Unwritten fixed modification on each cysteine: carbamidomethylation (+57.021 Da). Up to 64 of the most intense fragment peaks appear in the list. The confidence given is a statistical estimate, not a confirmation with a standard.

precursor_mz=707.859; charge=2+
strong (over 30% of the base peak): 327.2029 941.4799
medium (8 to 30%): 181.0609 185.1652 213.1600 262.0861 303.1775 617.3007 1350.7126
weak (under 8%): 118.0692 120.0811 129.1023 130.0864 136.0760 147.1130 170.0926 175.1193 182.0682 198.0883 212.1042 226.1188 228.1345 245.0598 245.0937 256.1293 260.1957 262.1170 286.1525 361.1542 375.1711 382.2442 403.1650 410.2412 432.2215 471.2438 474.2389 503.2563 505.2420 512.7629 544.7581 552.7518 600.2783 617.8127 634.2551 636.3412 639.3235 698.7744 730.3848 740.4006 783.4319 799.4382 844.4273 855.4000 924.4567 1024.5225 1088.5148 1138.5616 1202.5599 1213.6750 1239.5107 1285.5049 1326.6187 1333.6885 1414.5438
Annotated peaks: 941.4799: y8+, 327.2029: b3+, 474.2389: b4+, 129.1023: y1-H2O+, 924.4567: y8-NH3+, 1088.5148: y9+, 1024.5225: y9-CH4SO+, 471.2438: y8++, 147.1130: y1+, 410.2412: b4-CH4SO+, 130.0864: y1-NH3+, 512.7629: y9-CH4SO++, 544.7581: y9++
Likeliest peptide: TPKM[+15.9949]RHSDGLEK, fair
Measured neutral mass: 1413.703 Da

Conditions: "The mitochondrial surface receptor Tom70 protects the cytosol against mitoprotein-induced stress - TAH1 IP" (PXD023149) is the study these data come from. Species of origin: Saccharomyces cerevisiae. Cleaved with trypsin. For these measurements the instrument was Q Exactive HF. Fragment m/z values are singly charged equivalents where a charge could be assigned, and as recorded otherwise.